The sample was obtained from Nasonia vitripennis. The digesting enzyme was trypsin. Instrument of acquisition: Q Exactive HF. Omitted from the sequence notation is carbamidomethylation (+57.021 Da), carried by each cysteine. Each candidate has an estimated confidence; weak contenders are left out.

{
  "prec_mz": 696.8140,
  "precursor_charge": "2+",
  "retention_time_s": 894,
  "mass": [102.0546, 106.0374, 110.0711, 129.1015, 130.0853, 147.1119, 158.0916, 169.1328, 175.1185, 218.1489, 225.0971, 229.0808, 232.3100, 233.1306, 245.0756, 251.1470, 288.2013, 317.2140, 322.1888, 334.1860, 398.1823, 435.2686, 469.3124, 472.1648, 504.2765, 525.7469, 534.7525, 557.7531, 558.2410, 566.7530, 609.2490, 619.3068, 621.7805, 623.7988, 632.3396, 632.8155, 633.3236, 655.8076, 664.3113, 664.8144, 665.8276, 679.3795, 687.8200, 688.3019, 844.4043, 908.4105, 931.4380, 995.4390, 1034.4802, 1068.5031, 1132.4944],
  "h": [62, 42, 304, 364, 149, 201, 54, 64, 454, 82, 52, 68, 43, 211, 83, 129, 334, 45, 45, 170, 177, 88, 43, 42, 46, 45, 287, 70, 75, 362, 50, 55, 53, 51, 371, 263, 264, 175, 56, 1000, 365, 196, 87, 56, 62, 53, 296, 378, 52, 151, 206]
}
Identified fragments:
y1: 175.1185
y2: 288.2013
y4: 504.2765
y5: 633.3236
y7: 908.4105
y8: 995.4390
y9: 1132.4944
y9++: 566.7530
b3: 398.1823
y1-NH3: 158.0916
y8-CH4SO: 931.4380
y9-CH4SO: 1068.5031
y9-CH4SO++: 534.7525
y9-H2O++: 557.7531
y9-NH3++: 558.2410
b3-CH4SO: 334.1860
a2: 233.1306
p-CH4SO++: 664.8144
p-NH3++: 688.3019
imm. E: 102.0546
imm. H: 110.0711
Suggested sequence: M[Oxidation]IHSQM[Oxidation]ESEIR
Estimated probability: 99%
Not ruled out: none
PTMs: oxidation on M1 and oxidation on M6
Elemental formula: C55H93N17O21S2
Share of listed intensity explained: 59%
Observed mass: 1391.613 Da
Order taken from the database: M1-I2, Q5-M6, S8-E9